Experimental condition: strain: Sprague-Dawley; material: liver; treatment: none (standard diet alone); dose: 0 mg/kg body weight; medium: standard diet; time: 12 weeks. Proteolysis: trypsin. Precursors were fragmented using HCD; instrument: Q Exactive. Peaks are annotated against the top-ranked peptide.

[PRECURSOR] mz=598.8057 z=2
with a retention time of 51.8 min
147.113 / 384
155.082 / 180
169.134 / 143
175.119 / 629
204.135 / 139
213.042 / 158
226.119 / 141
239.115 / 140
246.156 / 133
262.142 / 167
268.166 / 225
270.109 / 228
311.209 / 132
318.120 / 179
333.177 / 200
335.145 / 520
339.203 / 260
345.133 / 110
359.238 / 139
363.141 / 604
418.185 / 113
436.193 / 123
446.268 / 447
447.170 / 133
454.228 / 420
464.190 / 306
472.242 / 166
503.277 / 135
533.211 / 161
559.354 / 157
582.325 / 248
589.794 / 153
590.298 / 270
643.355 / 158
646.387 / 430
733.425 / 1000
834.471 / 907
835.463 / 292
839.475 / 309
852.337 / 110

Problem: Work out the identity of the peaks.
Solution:
175.119  y1
246.156  y2
359.238  y3
446.268  y4
559.354  y5
646.387  y6
733.425  y7
834.471  y8
363.141  b3
464.190  b4
345.133  b3-H2O
447.170  b4-NH3
533.211  b5-H2O
335.145  a3
436.193  a4
589.794  p-H2O++
590.298  p-NH3++
239.115  int HT

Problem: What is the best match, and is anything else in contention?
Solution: [-17.0265]-QNHTSSISIAR - 99%

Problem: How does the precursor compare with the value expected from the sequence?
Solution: That is an error of +1.9 ppm, since the calculated m/z is 598.8046.

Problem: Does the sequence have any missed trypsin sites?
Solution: None were missed.

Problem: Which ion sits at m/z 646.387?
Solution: m/z 646.387 is labelled y6, which refers to the last 6 residues (SISIAR), charge 1+.